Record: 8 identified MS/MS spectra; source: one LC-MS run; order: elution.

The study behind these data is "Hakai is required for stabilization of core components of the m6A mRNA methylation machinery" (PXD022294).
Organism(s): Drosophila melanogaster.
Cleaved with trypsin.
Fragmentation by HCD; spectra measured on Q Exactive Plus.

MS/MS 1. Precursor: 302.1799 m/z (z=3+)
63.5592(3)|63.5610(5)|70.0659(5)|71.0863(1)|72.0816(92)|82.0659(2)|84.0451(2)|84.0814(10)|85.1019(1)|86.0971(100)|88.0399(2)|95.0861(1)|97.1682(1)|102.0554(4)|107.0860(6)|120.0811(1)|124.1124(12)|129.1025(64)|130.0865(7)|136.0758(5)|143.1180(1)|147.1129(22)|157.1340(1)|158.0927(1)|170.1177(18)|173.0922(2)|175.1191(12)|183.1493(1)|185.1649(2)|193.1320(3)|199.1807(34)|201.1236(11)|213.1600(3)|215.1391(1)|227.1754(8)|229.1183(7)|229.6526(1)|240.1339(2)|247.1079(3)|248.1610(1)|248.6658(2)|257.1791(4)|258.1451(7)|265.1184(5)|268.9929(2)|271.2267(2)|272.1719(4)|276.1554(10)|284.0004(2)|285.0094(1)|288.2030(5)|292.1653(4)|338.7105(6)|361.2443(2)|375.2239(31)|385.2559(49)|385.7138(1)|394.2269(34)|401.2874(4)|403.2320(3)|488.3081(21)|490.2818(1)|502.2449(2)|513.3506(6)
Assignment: VEYKPIR
Conf.: 0.99
Other possibilities: -
Calculated monoisotopic mass: 903.5178 Da; Cleavages seen: 6 of 6
Peak annotations:
63.5592(3) <?>|63.5610(5) <?>|70.0659(5) <imm P>|71.0863(1) <?>|72.0816(92) <imm V>|82.0659(2) <?>|84.0451(2) <imm E-H2O>|84.0814(10) <imm K-NH3>|85.1019(1) <?>|86.0971(100) <imm L/I>|88.0399(2) <?>|95.0861(1) <?>|97.1682(1) <?>|102.0554(4) <imm E>|107.0860(6) <?>|120.0811(1) <?>|124.1124(12) <?>|129.1025(64) <?>|130.0865(7) <?>|136.0758(5) <imm Y>|143.1180(1) <?>|147.1129(22) <?>|157.1340(1) <?>|158.0927(1) <y1-NH3>|170.1177(18) <?>|173.0922(2) <?>|175.1191(12) <y1>|183.1493(1) <?>|185.1649(2) <?>|193.1320(3) <y3++>|199.1807(34) <?>|201.1236(11) <a2>|213.1600(3) <?>|215.1391(1) <?>|227.1754(8) <?>|229.1183(7) <b2>|229.6526(1) <?>|240.1339(2) <?>|247.1079(3) <?>|248.1610(1) <?>|248.6658(2) <y4-NH3++>|257.1791(4) <y4++>|258.1451(7) <?>|265.1184(5) <?>|268.9929(2) <?>|271.2267(2) <?>|272.1719(4) <?>|276.1554(10) <?>|284.0004(2) <?>|285.0094(1) <?>|288.2030(5) <y2>|292.1653(4) <int(YK)>|338.7105(6) <y5++>|361.2443(2) <?>|375.2239(31) <?>|385.2559(49) <y3>|385.7138(1) <?>|394.2269(34) <y6-H2O++>|401.2874(4) <?>|403.2320(3) <y6++>|488.3081(21) <?>|490.2818(1) <?>|502.2449(2) <?>|513.3506(6) <y4>

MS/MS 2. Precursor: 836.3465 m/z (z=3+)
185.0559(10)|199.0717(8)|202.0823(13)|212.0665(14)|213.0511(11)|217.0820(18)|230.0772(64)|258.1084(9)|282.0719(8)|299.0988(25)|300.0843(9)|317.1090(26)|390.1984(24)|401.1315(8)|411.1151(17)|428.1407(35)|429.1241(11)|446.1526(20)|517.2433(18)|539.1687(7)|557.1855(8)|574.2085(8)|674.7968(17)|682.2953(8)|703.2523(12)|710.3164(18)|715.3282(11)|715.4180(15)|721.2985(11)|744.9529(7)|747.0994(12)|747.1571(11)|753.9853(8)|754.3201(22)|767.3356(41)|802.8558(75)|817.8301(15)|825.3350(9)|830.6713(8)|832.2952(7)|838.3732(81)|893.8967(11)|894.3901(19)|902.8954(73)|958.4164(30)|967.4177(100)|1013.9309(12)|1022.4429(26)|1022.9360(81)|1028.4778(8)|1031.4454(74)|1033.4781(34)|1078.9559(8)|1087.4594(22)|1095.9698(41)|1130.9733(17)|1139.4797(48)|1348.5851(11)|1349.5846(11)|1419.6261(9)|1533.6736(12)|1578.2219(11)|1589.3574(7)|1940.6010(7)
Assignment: DNSEQEEAANAGEEPSKSEDNEK
Conf.: 0.99
Other possibilities: -
Calculated monoisotopic mass: 2506.0215 Da; Cleavages seen: 13 of 22
Peak annotations:
185.0559(10) <?>|199.0717(8) <int(SE-H2O)>|202.0823(13) <a2>|212.0665(14) <b2-H2O>|213.0511(11) <b2-NH3>|217.0820(18) <int(SE)>|230.0772(64) <b2>|258.1084(9) <int(EQ)>|282.0719(8) <?>|299.0988(25) <b3-H2O>|300.0843(9) <b3-NH3>|317.1090(26) <b3>|390.1984(24) <y3>|401.1315(8) <?>|411.1151(17) <?>|428.1407(35) <b4-H2O>|429.1241(11) <b4-NH3>|446.1526(20) <b4>|517.2433(18) <y9++>|539.1687(7) <?>|557.1855(8) <b5-NH3>|574.2085(8) <b5>|674.7968(17) <y12++>|682.2953(8) <?>|703.2523(12) <b6>|710.3164(18) <y13++>|715.3282(11) <?>|715.4180(15) <?>|721.2985(11) <y6>|744.9529(7) <?>|747.0994(12) <?>|747.1571(11) <?>|753.9853(8) <?>|754.3201(22) <?>|767.3356(41) <y14++>|802.8558(75) <y15++>|817.8301(15) <?>|825.3350(9) <?>|830.6713(8) <p-NH3+++>|832.2952(7) <b7>|838.3732(81) <y16++>|893.8967(11) <y17-H2O++>|894.3901(19) <y17-NH3++>|902.8954(73) <y17++>|958.4164(30) <y18-H2O++>|967.4177(100) <y18++>|1013.9309(12) <?>|1022.4429(26) <y19-H2O++>|1022.9360(81) <y19-NH3++>|1028.4778(8) <?>|1031.4454(74) <y19++>|1033.4781(34) <y9>|1078.9559(8) <?>|1087.4594(22) <y20-NH3++>|1095.9698(41) <y20++>|1130.9733(17) <y21-NH3++>|1139.4797(48) <y21++>|1348.5851(11) <y12>|1349.5846(11) <y12 13C>|1419.6261(9) <y13>|1533.6736(12) <y14>|1578.2219(11) <?>|1589.3574(7) <?>|1940.6010(7) <?>

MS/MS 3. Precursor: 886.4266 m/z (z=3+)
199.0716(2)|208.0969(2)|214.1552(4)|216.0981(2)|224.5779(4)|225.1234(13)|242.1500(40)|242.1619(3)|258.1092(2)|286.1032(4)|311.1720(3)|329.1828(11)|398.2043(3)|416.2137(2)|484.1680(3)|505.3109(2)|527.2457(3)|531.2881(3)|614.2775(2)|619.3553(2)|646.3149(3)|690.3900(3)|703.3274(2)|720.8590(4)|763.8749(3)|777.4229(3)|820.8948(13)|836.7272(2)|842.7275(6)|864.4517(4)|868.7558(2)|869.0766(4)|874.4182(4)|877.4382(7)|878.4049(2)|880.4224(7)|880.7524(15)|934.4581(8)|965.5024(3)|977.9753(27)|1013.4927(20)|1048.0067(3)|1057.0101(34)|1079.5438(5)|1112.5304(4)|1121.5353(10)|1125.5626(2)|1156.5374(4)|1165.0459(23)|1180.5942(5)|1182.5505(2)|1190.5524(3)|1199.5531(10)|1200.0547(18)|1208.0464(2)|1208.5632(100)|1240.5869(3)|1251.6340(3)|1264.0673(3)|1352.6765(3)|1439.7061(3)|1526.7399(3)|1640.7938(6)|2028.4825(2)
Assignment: LQSSESASNINSSTATNTSSANTTRK
Conf.: 0.99
Other possibilities: -
Calculated monoisotopic mass: 2656.2536 Da; Cleavages seen: 21 of 25
Peak annotations:
199.0716(2) <?>|208.0969(2) <?>|214.1552(4) <a2>|216.0981(2) <int(QS)>|224.5779(4) <?>|225.1234(13) <b2-NH3>|242.1500(40) <b2>|242.1619(3) <?>|258.1092(2) <?>|286.1032(4) <?>|311.1720(3) <b3-H2O>|329.1828(11) <b3>|398.2043(3) <b4-H2O>|416.2137(2) <b4>|484.1680(3) <?>|505.3109(2) <y4>|527.2457(3) <b5-H2O>|531.2881(3) <?>|614.2775(2) <b6-H2O>|619.3553(2) <y5>|646.3149(3) <?>|690.3900(3) <y6>|703.3274(2) <b7>|720.8590(4) <?>|763.8749(3) <y15++>|777.4229(3) <y7>|820.8948(13) <y16++>|836.7272(2) <?>|842.7275(6) <?>|864.4517(4) <y8>|868.7558(2) <?>|869.0766(4) <?>|874.4182(4) <?>|877.4382(7) <y17++>|878.4049(2) <?>|880.4224(7) <p-H2O+++>|880.7524(15) <p-NH3+++>|934.4581(8) <y18++>|965.5024(3) <y9>|977.9753(27) <y19++>|1013.4927(20) <y20++>|1048.0067(3) <y21-H2O++>|1057.0101(34) <y21++>|1079.5438(5) <y10>|1112.5304(4) <y22-H2O++>|1121.5353(10) <y22++>|1125.5626(2) <?>|1156.5374(4) <y23-NH3++>|1165.0459(23) <y23++>|1180.5942(5) <y11>|1182.5505(2) <?>|1190.5524(3) <?>|1199.5531(10) <y24-H2O++>|1200.0547(18) <y24-NH3++>|1208.0464(2) <?>|1208.5632(100) <y24++>|1240.5869(3) <?>|1251.6340(3) <y12>|1264.0673(3) <?>|1352.6765(3) <y13>|1439.7061(3) <y14>|1526.7399(3) <y15>|1640.7938(6) <y16>|2028.4825(2) <?>

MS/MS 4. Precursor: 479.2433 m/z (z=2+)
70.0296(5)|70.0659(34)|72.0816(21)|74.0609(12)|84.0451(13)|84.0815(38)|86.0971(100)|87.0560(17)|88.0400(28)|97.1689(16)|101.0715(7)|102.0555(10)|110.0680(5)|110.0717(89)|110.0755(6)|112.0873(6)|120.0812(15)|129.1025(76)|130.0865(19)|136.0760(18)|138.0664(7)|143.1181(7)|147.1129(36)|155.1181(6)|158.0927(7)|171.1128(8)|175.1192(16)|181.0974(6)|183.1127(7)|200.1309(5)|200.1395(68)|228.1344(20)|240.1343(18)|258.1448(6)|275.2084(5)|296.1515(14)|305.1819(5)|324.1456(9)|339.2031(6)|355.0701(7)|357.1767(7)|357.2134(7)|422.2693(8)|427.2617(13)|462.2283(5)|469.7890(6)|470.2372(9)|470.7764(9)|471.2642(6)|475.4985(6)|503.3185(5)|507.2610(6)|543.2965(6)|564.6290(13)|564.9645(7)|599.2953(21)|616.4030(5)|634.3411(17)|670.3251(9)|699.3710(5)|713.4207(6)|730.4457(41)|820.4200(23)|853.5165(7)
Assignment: HWELSGTK
Conf.: 0.98
Other possibilities: -
Calculated monoisotopic mass: 956.4716 Da; Cleavages seen: 4 of 7
Peak annotations:
70.0296(5) <?>|70.0659(34) <?>|72.0816(21) <?>|74.0609(12) <imm T>|84.0451(13) <imm E-H2O>|84.0815(38) <imm K-NH3>|86.0971(100) <imm L/I>|87.0560(17) <?>|88.0400(28) <?>|97.1689(16) <?>|101.0715(7) <?>|102.0555(10) <imm E>|110.0680(5) <?>|110.0717(89) <imm H>|110.0755(6) <?>|112.0873(6) <?>|120.0812(15) <?>|129.1025(76) <y1-H2O>|130.0865(19) <y1-NH3>|136.0760(18) <?>|138.0664(7) <?>|143.1181(7) <?>|147.1129(36) <y1>|155.1181(6) <?>|158.0927(7) <?>|171.1128(8) <?>|175.1192(16) <?>|181.0974(6) <?>|183.1127(7) <?>|200.1309(5) <?>|200.1395(68) <?>|228.1344(20) <?>|240.1343(18) <int(LSG-H2O)>|258.1448(6) <int(LSG)>|275.2084(5) <?>|296.1515(14) <a2>|305.1819(5) <y3>|324.1456(9) <b2>|339.2031(6) <?>|355.0701(7) <?>|357.1767(7) <?>|357.2134(7) <?>|422.2693(8) <?>|427.2617(13) <?>|462.2283(5) <?>|469.7890(6) <?>|470.2372(9) <p-H2O++>|470.7764(9) <?>|471.2642(6) <?>|475.4985(6) <?>|503.3185(5) <?>|507.2610(6) <?>|543.2965(6) <?>|564.6290(13) <?>|564.9645(7) <?>|599.2953(21) <?>|616.4030(5) <?>|634.3411(17) <y6>|670.3251(9) <?>|699.3710(5) <?>|713.4207(6) <?>|730.4457(41) <?>|820.4200(23) <y7>|853.5165(7) <?>

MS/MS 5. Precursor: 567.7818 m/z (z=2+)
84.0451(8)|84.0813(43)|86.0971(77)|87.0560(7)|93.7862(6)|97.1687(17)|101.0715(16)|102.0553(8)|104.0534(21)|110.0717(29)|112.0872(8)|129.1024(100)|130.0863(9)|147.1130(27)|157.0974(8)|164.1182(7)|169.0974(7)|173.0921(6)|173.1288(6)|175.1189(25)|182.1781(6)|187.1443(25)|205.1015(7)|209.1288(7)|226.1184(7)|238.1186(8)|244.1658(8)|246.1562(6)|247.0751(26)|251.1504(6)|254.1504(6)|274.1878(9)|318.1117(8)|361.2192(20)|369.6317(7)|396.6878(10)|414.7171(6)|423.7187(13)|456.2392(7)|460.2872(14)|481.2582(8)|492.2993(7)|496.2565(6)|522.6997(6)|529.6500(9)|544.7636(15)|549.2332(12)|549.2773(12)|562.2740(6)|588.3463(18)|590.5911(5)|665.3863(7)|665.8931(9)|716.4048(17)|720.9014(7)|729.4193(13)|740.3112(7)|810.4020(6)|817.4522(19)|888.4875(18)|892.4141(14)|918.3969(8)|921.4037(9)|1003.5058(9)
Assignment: MDATQQVSVR
Conf.: 0.99
Other possibilities: -
Calculated monoisotopic mass: 1133.5499 Da; Cleavages seen: 8 of 9
Peak annotations:
84.0451(8) <imm Q-NH3>|84.0813(43) <?>|86.0971(77) <?>|87.0560(7) <?>|93.7862(6) <?>|97.1687(17) <?>|101.0715(16) <imm Q>|102.0553(8) <?>|104.0534(21) <imm M>|110.0717(29) <?>|112.0872(8) <imm R-NH3>|129.1024(100) <?>|130.0863(9) <?>|147.1130(27) <?>|157.0974(8) <?>|164.1182(7) <?>|169.0974(7) <?>|173.0921(6) <?>|173.1288(6) <?>|175.1189(25) <y1>|182.1781(6) <?>|187.1443(25) <?>|205.1015(7) <?>|209.1288(7) <?>|226.1184(7) <?>|238.1186(8) <?>|244.1658(8) <?>|246.1562(6) <?>|247.0751(26) <b2>|251.1504(6) <?>|254.1504(6) <?>|274.1878(9) <y2>|318.1117(8) <b3>|361.2192(20) <y3>|369.6317(7) <?>|396.6878(10) <?>|414.7171(6) <?>|423.7187(13) <?>|456.2392(7) <?>|460.2872(14) <y4>|481.2582(8) <?>|492.2993(7) <?>|496.2565(6) <?>|522.6997(6) <?>|529.6500(9) <?>|544.7636(15) <?>|549.2332(12) <?>|549.2773(12) <?>|562.2740(6) <?>|588.3463(18) <y5>|590.5911(5) <?>|665.3863(7) <?>|665.8931(9) <?>|716.4048(17) <y6>|720.9014(7) <?>|729.4193(13) <?>|740.3112(7) <?>|810.4020(6) <?>|817.4522(19) <y7>|888.4875(18) <y8>|892.4141(14) <?>|918.3969(8) <?>|921.4037(9) <?>|1003.5058(9) <?>

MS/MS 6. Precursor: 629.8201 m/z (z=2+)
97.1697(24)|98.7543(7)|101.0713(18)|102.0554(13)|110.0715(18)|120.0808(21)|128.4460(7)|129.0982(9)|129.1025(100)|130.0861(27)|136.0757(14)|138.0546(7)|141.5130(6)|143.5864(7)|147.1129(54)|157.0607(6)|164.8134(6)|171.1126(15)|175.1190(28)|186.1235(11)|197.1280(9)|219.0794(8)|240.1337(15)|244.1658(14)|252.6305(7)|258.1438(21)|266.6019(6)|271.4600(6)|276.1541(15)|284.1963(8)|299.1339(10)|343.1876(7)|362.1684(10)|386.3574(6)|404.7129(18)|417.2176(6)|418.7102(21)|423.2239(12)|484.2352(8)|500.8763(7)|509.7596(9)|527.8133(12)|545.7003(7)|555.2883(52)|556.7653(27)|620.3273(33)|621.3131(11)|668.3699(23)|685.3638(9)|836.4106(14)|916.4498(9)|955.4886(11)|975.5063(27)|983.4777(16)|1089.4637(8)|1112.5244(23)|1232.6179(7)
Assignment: WRHENIFEK
Conf.: 0.98
Other possibilities: -
Calculated monoisotopic mass: 1257.6255 Da; Cleavages seen: 5 of 8
Peak annotations:
97.1697(24) <?>|98.7543(7) <?>|101.0713(18) <?>|102.0554(13) <imm E>|110.0715(18) <imm H>|120.0808(21) <imm F>|128.4460(7) <?>|129.0982(9) <?>|129.1025(100) <y1-H2O>|130.0861(27) <y1-NH3>|136.0757(14) <?>|138.0546(7) <?>|141.5130(6) <?>|143.5864(7) <?>|147.1129(54) <y1>|157.0607(6) <?>|164.8134(6) <?>|171.1126(15) <?>|175.1190(28) <?>|186.1235(11) <?>|197.1280(9) <?>|219.0794(8) <?>|240.1337(15) <?>|244.1658(14) <?>|252.6305(7) <?>|258.1438(21) <y2-H2O>|266.6019(6) <?>|271.4600(6) <?>|276.1541(15) <y2>|284.1963(8) <?>|299.1339(10) <?>|343.1876(7) <b2>|362.1684(10) <b5++>|386.3574(6) <?>|404.7129(18) <?>|417.2176(6) <?>|418.7102(21) <b6++>|423.2239(12) <y3>|484.2352(8) <?>|500.8763(7) <?>|509.7596(9) <?>|527.8133(12) <?>|545.7003(7) <?>|555.2883(52) <?>|556.7653(27) <b8++>|620.3273(33) <?>|621.3131(11) <?>|668.3699(23) <?>|685.3638(9) <?>|836.4106(14) <b6>|916.4498(9) <y7>|955.4886(11) <a7>|975.5063(27) <?>|983.4777(16) <b7>|1089.4637(8) <?>|1112.5244(23) <b8>|1232.6179(7) <?>

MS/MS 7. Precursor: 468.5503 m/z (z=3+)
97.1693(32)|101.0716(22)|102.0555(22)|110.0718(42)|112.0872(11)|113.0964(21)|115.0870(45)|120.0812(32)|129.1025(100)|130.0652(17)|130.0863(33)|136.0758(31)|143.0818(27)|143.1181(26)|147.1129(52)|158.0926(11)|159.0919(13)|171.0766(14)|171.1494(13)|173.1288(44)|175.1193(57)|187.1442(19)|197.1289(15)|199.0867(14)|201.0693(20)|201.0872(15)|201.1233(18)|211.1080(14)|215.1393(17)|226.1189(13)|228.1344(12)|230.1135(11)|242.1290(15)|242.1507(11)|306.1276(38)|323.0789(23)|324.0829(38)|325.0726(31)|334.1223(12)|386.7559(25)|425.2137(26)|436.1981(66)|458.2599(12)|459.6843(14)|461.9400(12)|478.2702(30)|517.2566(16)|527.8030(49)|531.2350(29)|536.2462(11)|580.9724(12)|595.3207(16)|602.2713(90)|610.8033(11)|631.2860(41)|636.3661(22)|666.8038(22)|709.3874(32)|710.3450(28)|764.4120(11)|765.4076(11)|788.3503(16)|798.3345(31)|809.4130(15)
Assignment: AAC(nem)SHVDAVYSR
Conf.: 0.99
Other possibilities: -
Calculated monoisotopic mass: 1402.6299 Da; Cleavages seen: 8 of 11
Peak annotations:
97.1693(32) <?>|101.0716(22) <?>|102.0555(22) <?>|110.0718(42) <imm H>|112.0872(11) <imm R-NH3>|113.0964(21) <?>|115.0870(45) <a2>|120.0812(32) <?>|129.1025(100) <?>|130.0652(17) <?>|130.0863(33) <?>|136.0758(31) <imm Y>|143.0818(27) <b2>|143.1181(26) <?>|147.1129(52) <?>|158.0926(11) <y1-NH3>|159.0919(13) <?>|171.0766(14) <?>|171.1494(13) <?>|173.1288(44) <?>|175.1193(57) <y1>|187.1442(19) <?>|197.1289(15) <?>|199.0867(14) <?>|201.0693(20) <?>|201.0872(15) <?>|201.1233(18) <?>|211.1080(14) <?>|215.1393(17) <?>|226.1189(13) <?>|228.1344(12) <?>|230.1135(11) <?>|242.1290(15) <?>|242.1507(11) <?>|306.1276(38) <?>|323.0789(23) <?>|324.0829(38) <?>|325.0726(31) <?>|334.1223(12) <?>|386.7559(25) <?>|425.2137(26) <y3>|436.1981(66) <?>|458.2599(12) <?>|459.6843(14) <?>|461.9400(12) <?>|478.2702(30) <?>|517.2566(16) <y9++>|527.8030(49) <?>|531.2350(29) <?>|536.2462(11) <?>|580.9724(12) <?>|595.3207(16) <y5>|602.2713(90) <?>|610.8033(11) <?>|631.2860(41) <y10++>|636.3661(22) <?>|666.8038(22) <y11++>|709.3874(32) <?>|710.3450(28) <y6>|764.4120(11) <?>|765.4076(11) <?>|788.3503(16) <?>|798.3345(31) <?>|809.4130(15) <y7>

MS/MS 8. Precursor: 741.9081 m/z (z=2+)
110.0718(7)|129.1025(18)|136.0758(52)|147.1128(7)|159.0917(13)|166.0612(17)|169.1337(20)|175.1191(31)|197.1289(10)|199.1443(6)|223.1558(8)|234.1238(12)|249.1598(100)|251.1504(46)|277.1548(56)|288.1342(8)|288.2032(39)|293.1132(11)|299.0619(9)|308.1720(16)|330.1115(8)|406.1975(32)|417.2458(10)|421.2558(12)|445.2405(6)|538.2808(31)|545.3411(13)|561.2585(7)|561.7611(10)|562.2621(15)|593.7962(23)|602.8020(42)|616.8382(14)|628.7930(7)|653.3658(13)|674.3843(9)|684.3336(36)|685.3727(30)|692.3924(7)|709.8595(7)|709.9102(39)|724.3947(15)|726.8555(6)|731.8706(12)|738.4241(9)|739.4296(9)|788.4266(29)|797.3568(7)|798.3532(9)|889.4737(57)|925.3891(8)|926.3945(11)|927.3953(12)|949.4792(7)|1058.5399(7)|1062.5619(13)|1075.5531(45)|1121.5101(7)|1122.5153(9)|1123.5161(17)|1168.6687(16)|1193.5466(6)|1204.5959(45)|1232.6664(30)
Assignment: IHGILEQIM(ox)KER
Conf.: 0.99
Other possibilities: -
Calculated monoisotopic mass: 1481.8024 Da; Cleavages seen: 6 of 11
Peak annotations:
110.0718(7) <imm H>|129.1025(18) <?>|136.0758(52) <?>|147.1128(7) <?>|159.0917(13) <?>|166.0612(17) <?>|169.1337(20) <?>|175.1191(31) <y1>|197.1289(10) <?>|199.1443(6) <?>|223.1558(8) <a2>|234.1238(12) <?>|249.1598(100) <?>|251.1504(46) <b2>|277.1548(56) <?>|288.1342(8) <?>|288.2032(39) <?>|293.1132(11) <?>|299.0619(9) <?>|308.1720(16) <b3>|330.1115(8) <?>|406.1975(32) <?>|417.2458(10) <?>|421.2558(12) <b4>|445.2405(6) <?>|538.2808(31) <?>|545.3411(13) <?>|561.2585(7) <?>|561.7611(10) <?>|562.2621(15) <y4-NH3>|593.7962(23) <?>|602.8020(42) <?>|616.8382(14) <y10++>|628.7930(7) <?>|653.3658(13) <y11-CH4SO++>|674.3843(9) <?>|684.3336(36) <?>|685.3727(30) <y11++>|692.3924(7) <?>|709.8595(7) <?>|709.9102(39) <p-CH4SO++>|724.3947(15) <?>|726.8555(6) <?>|731.8706(12) <?>|738.4241(9) <?>|739.4296(9) <?>|788.4266(29) <?>|797.3568(7) <?>|798.3532(9) <?>|889.4737(57) <?>|925.3891(8) <?>|926.3945(11) <?>|927.3953(12) <?>|949.4792(7) <y7>|1058.5399(7) <?>|1062.5619(13) <y8>|1075.5531(45) <?>|1121.5101(7) <?>|1122.5153(9) <?>|1123.5161(17) <?>|1168.6687(16) <y10-CH4SO>|1193.5466(6) <?>|1204.5959(45) <?>|1232.6664(30) <y10>
Further peaks fit a co-eluting peptide: LYEWTNEKELR/2 at m/z 740.87, with b2 277.1548, y2 288.2032, b3 406.1975, y3 417.2458, y4 545.3411, y5 674.3843, y6 788.4266, y7 889.4737, y8 1075.5531, b9 1193.5466, y9 1204.5959